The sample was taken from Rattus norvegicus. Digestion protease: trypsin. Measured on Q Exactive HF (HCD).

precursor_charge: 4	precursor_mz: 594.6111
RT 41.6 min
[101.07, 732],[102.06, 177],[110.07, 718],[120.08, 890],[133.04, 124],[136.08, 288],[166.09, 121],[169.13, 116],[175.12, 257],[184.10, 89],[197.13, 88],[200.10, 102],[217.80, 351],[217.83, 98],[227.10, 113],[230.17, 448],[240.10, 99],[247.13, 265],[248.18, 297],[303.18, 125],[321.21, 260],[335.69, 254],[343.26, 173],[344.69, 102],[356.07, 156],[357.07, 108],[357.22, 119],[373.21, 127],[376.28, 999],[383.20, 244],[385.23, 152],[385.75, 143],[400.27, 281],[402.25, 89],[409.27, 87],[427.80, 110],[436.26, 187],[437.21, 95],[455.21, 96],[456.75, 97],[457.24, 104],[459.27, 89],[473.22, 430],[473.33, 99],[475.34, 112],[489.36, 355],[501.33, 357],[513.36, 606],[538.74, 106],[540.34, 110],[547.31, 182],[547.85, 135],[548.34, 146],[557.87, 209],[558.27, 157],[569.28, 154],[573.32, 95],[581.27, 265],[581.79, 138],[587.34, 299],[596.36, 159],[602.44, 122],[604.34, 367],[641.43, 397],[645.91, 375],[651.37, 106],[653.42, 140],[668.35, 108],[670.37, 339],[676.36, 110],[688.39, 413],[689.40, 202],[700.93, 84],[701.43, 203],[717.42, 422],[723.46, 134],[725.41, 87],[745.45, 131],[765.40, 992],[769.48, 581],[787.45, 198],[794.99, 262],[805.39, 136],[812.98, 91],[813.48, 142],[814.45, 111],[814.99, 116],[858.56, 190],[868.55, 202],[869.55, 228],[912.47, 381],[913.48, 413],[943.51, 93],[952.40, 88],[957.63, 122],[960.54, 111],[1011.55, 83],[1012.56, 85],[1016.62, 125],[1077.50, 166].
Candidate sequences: {"(tmt)-TAGQTVVAQPVHVQQLLK(tmt)": "99%"}
PTMs: a TMT 6/10/11-plex tag on the N-terminus and a TMT 6/10/11-plex tag on K18; Calculated mass: 2374.4102 Da; Mass error: +2.1 ppm; Protein match: E1A-binding protein p400 (Ep400, A0A0G2JU09); Protein positions: 2944-2961; Organism: Rattus norvegicus
Matched peaks: 376.28 is y1, 489.36 is y2, 602.44 is y3, 858.56 is y5, 957.63 is y6, 547.85 is y7(2+), 645.91 is y9(2+), 745.45 is y11(2+), 794.99 is y12(2+), 402.25 is b2, 459.27 is b3, 587.34 is b4, 688.39 is b5, 787.45 is b6, 701.43 is y10-NH3(2+), 670.37 is b5-H2O, 814.45 is b14-H2O(2+), 101.07 is Imm-Q, 110.07 is Imm-H, 230.17 is tag ion
Further peaks fit a co-eluting peptide: (tmt)-GIIQQVFPVHEQR (3+, m/z 594.01): 175.12 is y1, 303.18 is y2, 400.27 is b2, 513.36 is b3, 569.28 is y4, 668.35 is y5, 765.40 is y6, 769.48 is b5, 868.55 is b6, 912.47 is y7